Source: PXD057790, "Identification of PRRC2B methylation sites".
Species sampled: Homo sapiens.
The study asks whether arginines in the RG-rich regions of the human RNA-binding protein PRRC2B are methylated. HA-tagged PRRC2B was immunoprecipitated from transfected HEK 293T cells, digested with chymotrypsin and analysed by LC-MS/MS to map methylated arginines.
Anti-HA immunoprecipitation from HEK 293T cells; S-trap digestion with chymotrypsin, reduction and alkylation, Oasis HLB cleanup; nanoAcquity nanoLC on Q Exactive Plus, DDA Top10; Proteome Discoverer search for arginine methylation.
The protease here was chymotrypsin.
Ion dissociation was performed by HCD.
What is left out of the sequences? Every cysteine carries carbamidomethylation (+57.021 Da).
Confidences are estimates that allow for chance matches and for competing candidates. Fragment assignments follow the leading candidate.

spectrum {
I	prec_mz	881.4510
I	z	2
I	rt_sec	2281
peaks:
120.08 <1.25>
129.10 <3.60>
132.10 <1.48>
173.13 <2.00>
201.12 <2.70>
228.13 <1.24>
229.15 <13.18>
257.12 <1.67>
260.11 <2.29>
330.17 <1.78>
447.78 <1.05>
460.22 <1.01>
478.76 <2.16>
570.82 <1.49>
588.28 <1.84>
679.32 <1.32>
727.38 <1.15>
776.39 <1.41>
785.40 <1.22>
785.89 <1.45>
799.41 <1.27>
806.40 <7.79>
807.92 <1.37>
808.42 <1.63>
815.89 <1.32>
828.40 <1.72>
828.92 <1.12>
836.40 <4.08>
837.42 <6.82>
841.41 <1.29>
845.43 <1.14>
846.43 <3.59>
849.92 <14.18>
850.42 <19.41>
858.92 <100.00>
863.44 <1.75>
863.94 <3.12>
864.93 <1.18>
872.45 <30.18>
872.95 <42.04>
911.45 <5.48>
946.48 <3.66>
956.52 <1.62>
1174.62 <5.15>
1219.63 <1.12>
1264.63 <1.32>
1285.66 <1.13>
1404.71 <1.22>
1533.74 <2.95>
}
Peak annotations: 872.95 prec-NH3++, 872.45 prec-H2O++, 229.15 y2, 837.42 b8-H2O, 1174.62 y11, 1533.74 b14, 201.12 b2, 173.13 a2, 588.28 b5, 132.10 y1, 1404.71 b13, 1285.66 y12-NH3, 1219.63 b11, 460.22 b4
What it could be:
1. VTMQQPAVHVQGQEPL: good
PTMs: none; Monoisotopic mass: 1760.8880 Da; Error: -0.3 ppm; Backbone bonds with an ion: 7 of 15; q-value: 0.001; Source protein: Polyadenylate-binding protein 1 (PABPC1, P11940); Protein positions: 530-545; Organism: Homo sapiens; Termini: one end was not made by the enzyme; Stretches of unproven order: V1-T2, M3-Q4, P6-Q11, G12-Q13